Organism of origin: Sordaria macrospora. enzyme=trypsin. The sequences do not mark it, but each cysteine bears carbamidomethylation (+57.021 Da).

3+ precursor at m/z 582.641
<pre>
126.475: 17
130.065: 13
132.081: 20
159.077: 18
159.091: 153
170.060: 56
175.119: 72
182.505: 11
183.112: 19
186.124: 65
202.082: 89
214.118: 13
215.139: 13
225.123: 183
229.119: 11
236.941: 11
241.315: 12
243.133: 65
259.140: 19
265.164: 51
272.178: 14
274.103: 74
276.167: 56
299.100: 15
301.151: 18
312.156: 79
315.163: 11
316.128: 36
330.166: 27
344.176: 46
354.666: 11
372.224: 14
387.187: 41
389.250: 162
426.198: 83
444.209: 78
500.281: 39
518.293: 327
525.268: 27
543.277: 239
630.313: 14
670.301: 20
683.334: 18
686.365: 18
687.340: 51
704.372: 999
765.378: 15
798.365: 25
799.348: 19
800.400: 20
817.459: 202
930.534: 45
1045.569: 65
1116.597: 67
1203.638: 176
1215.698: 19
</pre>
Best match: (ac)-SLSNVSADLIWEITR - 99%
PTMs: acetylation on the N-terminus; Molecular formula: C77H124N20O26; Theoretical neutral mass: 1744.8996 Da; Cleavages seen: 13 of 14; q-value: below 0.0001; Source protein: Ribosomal eL28/Mak16 domain-containing protein (SMACR_07107, A0A8S8ZJB6); Protein positions: 2-16; Taxon: Sordaria macrospora; Residues whose order the peaks leave open: S1-L2
Labelled peaks:
704.372	y_5
518.293	y_4
543.277	b_5
817.459	y_6
225.123	b_2-H2O
1203.638	y_10
389.250	y_3
159.091	W immonium
202.082	SN internal
426.198	b_4-H2O
312.156	b_3-H2O
444.209	b_4
274.103	SAD internal
175.119	y_1
1116.597	y_9
243.133	b_2
1045.569	y_8
186.124	y_3-H2O^2
276.167	y_2
687.340	y_5-NH3
344.176	y_5-NH3^2
930.534	y_7
387.187	SADL internal
500.281	y_4-H2O
316.128	WE internal
525.268	b_5-H2O
330.166	b_3
798.365	b_8-H2O
259.140	y_2-NH3
799.348	b_8-NH3
301.151	SNV internal
683.334	b_7-H2O
159.077	SA internal
686.365	y_5-H2O
372.224	y_3-NH3
630.313	b_6
215.139	a_2
214.118	NV internal
229.119	DL internal